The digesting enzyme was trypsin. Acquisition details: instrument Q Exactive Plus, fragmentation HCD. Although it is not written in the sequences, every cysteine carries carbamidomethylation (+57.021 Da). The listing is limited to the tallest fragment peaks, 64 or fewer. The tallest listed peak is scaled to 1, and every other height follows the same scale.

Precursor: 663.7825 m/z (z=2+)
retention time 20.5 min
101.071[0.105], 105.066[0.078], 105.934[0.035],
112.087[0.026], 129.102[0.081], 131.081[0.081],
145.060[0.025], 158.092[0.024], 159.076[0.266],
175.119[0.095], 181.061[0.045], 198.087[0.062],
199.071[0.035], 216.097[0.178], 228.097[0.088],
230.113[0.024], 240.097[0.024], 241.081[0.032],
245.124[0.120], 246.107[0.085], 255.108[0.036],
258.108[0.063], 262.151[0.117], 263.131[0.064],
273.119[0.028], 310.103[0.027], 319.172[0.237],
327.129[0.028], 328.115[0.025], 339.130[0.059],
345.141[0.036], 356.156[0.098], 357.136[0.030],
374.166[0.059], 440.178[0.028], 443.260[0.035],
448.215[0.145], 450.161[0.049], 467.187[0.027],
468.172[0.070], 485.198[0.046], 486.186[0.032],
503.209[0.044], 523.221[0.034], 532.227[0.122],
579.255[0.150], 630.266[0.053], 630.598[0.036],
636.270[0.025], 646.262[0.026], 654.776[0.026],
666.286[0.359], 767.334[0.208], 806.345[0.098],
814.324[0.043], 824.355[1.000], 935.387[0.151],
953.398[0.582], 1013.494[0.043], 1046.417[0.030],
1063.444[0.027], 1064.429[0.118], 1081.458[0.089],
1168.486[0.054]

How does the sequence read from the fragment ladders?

Precursor m/z = 663.7825, charge = 2+, neutral mass = 1325.550 Da.

For the y series, read from the C-terminus and start from water plus a proton (19.018):
y1 175.119: +156.101 = R
y2 262.151: +87.032 = S
y3 319.172: +57.021 = G
y4 448.215: +129.043 = E
y5 579.255: +131.040 = M
y6 666.286: +87.031 = S
y7 767.334: +101.048 = T
y8 824.355: +57.021 = G
y9 953.398: +129.043 = E
y10 1081.458: +128.060 = Q
y11 1168.486: +87.028 = S
From the end of the y ladder to the whole peptide (MH+): 158.07 = a mass that would fit A + S, or G + T

b ladder (N-terminus first), start = proton (1.007):
b2 159.076: +158.069 = a mass that would fit A + S, or G + T
b3 246.107: +87.031 = S
b4 374.166: +128.059 = Q
b5 503.209: +129.043 = E

From these steps alone: [gap 158.069]SQEGTSMEGSR.

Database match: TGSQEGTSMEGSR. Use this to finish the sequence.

158.069 Da is TG, whose residues add up to 158.069.
The peptide's calculated mass is 1325.552 Da.

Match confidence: 99%
Fragment matches:
* 101.071 = immonium Q
* 112.087 = immonium R-NH3
* 131.081 = a2
* 145.060 = int(GS)
* 158.092 = y1-NH3
* 159.076 = b2
* 175.119 = y1
* 198.087 = int(SQ-H2O)
* 216.097 = int(SQ)
* 228.097 = b3-H2O
* 230.113 = int(QE-CO)
* 240.097 = int(QE-H2O)
* 245.124 = y2-NH3
* 246.107 = b3
* 255.108 = int(GSQ-H2O)
* 258.108 = int(QE)
* 262.151 = y2
* 273.119 = int(GSQ)
* 319.172 = y3
* 327.129 = int(SQE-H2O)
* 345.141 = int(SQE)
* 356.156 = b4-H2O
* 357.136 = b4-NH3
* 374.166 = b4
* 448.215 = y4
* 485.198 = b5-H2O
* 486.186 = b5-NH3
* 503.209 = b5
* 532.227 = y10-H2O^2
* 579.255 = y5
* 654.776 = prec-H2O^2
* 666.286 = y6
* 767.334 = y7
* 806.345 = y8-H2O
* 824.355 = y8
* 935.387 = y9-H2O
* 953.398 = y9
* 1063.444 = y10-H2O
* 1064.429 = y10-NH3
* 1081.458 = y10
* 1168.486 = y11